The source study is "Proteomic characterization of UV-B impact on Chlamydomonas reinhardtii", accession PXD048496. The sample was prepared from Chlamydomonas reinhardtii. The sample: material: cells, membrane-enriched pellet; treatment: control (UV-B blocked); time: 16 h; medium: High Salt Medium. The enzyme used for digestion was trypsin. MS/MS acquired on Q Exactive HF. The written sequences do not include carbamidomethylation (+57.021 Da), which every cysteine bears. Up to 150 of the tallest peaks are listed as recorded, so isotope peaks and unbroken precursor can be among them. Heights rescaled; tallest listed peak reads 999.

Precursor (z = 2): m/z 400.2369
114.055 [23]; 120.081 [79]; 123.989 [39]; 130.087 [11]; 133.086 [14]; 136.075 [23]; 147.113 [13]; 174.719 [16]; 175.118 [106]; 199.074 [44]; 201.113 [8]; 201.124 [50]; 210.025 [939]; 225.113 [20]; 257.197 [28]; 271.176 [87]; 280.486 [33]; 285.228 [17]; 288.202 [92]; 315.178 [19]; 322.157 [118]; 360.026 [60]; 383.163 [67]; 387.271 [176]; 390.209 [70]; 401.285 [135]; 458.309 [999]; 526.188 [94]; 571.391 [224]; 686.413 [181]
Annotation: b1 at 114.06, y1 at 175.12, y2-NH3 at 271.18, y2 at 288.20, y3 at 387.27, y4 at 458.31, y5 at 571.39, y6 at 686.41
Best hit: (ac)-ADLAVLR
Confidence in the match: 0.99
Close rivals: none
Modified residues: acetylation on the N-terminus
Chemical formula: C35H62N10O11
Calculated monoisotopic mass: 798.4600 Da
Precursor mass error: -0.9 ppm
Intensity explained: 50%
Backbone bonds with an ion: 6 of 6
Precursor neutral mass: 798.459 Da
Residues whose order the peaks leave open: none